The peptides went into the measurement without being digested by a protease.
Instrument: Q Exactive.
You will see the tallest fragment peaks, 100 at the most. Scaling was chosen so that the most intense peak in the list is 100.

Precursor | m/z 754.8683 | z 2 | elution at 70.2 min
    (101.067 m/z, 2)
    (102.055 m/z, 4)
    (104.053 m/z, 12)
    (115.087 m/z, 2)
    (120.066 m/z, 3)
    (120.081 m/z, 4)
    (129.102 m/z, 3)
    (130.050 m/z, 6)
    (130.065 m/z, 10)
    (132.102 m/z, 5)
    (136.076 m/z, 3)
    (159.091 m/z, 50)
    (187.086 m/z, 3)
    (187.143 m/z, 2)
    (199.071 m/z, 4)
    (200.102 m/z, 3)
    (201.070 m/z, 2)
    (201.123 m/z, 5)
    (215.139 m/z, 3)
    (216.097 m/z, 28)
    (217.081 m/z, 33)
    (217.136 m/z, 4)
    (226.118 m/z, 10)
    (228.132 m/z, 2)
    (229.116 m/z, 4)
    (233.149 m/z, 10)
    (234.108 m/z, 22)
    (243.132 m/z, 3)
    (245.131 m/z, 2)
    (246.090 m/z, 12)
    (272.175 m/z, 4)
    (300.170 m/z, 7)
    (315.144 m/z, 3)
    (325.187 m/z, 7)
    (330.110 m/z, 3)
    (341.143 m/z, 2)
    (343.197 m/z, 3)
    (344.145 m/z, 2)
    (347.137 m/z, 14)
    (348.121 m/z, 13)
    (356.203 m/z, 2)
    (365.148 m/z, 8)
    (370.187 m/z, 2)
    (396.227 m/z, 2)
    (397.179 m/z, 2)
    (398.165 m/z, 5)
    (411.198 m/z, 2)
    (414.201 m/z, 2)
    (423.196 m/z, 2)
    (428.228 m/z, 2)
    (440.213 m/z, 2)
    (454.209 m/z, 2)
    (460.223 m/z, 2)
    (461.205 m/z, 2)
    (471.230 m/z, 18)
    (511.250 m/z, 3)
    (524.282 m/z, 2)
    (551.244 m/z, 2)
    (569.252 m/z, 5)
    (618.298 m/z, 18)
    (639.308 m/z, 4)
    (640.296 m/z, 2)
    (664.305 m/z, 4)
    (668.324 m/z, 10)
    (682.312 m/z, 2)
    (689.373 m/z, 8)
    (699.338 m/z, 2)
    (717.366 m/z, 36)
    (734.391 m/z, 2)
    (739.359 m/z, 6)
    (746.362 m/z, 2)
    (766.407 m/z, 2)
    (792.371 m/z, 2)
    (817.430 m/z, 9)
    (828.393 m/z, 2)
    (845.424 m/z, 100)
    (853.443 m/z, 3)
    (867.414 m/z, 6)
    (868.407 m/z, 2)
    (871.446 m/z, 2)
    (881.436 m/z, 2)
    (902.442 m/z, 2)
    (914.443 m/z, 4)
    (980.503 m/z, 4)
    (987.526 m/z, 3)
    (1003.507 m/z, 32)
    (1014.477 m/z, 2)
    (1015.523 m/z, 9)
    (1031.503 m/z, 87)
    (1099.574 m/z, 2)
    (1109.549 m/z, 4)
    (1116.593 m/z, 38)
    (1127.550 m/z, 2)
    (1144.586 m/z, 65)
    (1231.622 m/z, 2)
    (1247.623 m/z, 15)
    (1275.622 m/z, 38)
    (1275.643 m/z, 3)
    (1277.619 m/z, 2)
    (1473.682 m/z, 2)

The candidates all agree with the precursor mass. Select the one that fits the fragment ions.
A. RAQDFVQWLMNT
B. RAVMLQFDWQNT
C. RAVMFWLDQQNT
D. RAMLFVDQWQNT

Answer: A
Ion matches (b and y): 13 for A, 3 for B, 3 for C and 3 for D.

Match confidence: very high
What each peak is:
120.07  y1
234.11  y2
365.15  y3
664.31  y5
792.37  y6
356.20  b3
471.23  b4
618.30  b5
717.37  b6
845.42  b7
1031.50  b8
1144.59  b9
1275.62  b10
102.06  y1-H2O
216.10  y2-H2O
217.08  y2-NH3
347.14  y3-H2O
348.12  y3-NH3
460.22  y4-H2O
461.21  y4-NH3
828.39  b7-NH3
1014.48  b8-NH3
1127.55  b9-NH3
689.37  a6
817.43  a7
1003.51  a8
1116.59  a9
1247.62  a10
200.10  int(AQ)
217.14  int(LM-CO)
228.13  int(VQ)
245.13  int(LM)
246.09  int(MN)
272.18  int(WL-CO)
300.17  int(WL)
315.14  int(QW)
428.23  int(QWL)
104.05  imm M
120.08  imm F
159.09  imm W